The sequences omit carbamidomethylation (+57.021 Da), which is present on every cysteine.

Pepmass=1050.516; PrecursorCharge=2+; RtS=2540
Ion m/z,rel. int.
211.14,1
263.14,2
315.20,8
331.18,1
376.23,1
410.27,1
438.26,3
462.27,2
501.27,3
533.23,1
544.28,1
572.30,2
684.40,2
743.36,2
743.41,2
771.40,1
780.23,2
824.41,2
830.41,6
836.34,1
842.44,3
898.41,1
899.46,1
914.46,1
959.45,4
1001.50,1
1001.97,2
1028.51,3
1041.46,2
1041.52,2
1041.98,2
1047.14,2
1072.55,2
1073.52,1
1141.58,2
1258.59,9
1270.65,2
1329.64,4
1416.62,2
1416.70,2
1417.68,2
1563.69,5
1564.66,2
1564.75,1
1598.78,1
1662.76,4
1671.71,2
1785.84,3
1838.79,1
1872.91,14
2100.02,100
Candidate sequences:
- INPIVM(+15.99)SAGELESGNAGEPAK: 99%
Formula: C88H146N24O33S; Matched intensity: 81%; Bond coverage: 13 of 20; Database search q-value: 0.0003; Precursor neutral mass: 2099.017 Da
Annotated peaks: 315.20: y3, 438.26: b4, 501.27: y5, 544.28: int. PIVM(+15.99)S, 572.30: y6, 743.36: y8, 743.41: a7, 771.40: b7, 830.41: y9, 842.44: b8, 899.46: b9, 959.45: y10, 1028.51: b10, 1041.52: p-H2O++, 1141.58: b11, 1258.59: y13, 1270.65: b12, 1329.64: y14, 1563.69: y16, 1662.76: y17, 1785.84: b18, 1872.91: y19, 2100.02: p

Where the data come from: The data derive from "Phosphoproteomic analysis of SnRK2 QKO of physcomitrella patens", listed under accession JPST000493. The proteins underwent trypsin digestion. Measurements were performed with TripleTOF 5600 as the instrument.